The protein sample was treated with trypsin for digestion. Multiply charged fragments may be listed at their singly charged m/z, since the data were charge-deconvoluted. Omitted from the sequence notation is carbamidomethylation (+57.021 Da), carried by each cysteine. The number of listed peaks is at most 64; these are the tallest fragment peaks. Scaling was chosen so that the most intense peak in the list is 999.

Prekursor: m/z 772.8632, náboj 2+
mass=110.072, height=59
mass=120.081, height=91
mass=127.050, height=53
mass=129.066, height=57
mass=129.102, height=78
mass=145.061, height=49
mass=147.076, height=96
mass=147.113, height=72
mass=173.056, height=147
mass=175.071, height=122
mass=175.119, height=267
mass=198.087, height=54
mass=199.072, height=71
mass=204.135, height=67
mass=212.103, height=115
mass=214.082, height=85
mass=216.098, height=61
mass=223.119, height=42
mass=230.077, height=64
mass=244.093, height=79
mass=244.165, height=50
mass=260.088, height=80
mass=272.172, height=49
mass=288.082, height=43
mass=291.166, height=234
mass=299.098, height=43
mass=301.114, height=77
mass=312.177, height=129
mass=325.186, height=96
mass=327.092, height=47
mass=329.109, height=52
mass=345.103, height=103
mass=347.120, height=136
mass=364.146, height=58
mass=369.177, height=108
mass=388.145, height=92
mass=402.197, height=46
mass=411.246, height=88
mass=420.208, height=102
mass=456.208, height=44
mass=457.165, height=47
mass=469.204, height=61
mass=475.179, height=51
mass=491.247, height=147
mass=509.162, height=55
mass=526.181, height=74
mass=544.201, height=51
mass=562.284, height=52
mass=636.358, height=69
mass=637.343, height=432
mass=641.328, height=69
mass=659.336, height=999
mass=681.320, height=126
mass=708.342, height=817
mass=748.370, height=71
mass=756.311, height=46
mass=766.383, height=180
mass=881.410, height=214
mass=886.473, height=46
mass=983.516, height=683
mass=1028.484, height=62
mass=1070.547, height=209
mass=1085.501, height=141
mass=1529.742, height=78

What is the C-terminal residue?
Residue: lysine (K).

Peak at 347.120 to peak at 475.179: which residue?
The gap equals 128.059 and corresponds to glutamine (Q), which has a residue mass of 128.059.

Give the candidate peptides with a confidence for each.
SSGDQSPNLPAAESGK 99%

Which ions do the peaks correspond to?
mz,ion
127.050,internal SG-H2O
129.102,y1-H2O
145.061,internal SG
147.076,a2
147.113,y1
173.056,internal GD
175.071,b2
198.087,internal QS-H2O
204.135,y2
212.103,internal PN
214.082,b3-H2O
216.098,internal QS
244.093,internal DQ
260.088,internal SGD
291.166,y3
301.114,internal GDQ
325.186,internal PNL
329.109,b4-H2O
347.120,b4
369.177,internal PAAE
388.145,internal SGDQ
402.197,y4-H2O
420.208,y4
456.208,internal PAAES
457.165,b5-H2O
475.179,b5
491.247,y5
544.201,b6-H2O
562.284,y6
641.328,y7-H2O
659.336,y7
983.516,y10
1070.547,y11

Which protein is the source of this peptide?
Protein detached (LOC118277991, A0A9R0E073, Spodoptera frugiperda), residues 2079 to 2094 (shared; other genes: 1).

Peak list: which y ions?
y1, y2, y3, y4, y5, y6, y7, y10 and y11.